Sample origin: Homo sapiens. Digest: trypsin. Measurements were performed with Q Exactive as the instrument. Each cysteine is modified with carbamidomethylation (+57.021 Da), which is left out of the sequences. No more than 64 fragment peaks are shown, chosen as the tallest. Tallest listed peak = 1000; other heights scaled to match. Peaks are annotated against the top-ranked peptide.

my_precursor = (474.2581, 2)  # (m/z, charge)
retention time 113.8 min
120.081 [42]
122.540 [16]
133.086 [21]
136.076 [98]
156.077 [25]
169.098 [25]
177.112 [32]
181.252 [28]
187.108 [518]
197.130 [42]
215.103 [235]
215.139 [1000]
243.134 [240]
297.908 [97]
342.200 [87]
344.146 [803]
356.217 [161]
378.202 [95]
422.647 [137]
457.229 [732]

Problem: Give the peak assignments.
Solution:
215.139,y2
378.202,y3
215.103,b2
344.146,b3
457.229,b4
197.130,y2-H2O
187.108,a2
243.134,internal EL
356.217,internal ELL
136.076,imm(Y)

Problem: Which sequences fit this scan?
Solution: DVELLYPV
Reliability: almost certain

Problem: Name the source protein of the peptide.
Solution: Epoxide hydrolase 1 (EPHX1, P07099), residues 278 to 285.

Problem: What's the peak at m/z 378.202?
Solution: That's y3 at m/z 378.202, in other words the last 3 residues (YPV), charge 1+.

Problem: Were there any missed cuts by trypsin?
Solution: Zero missed sites.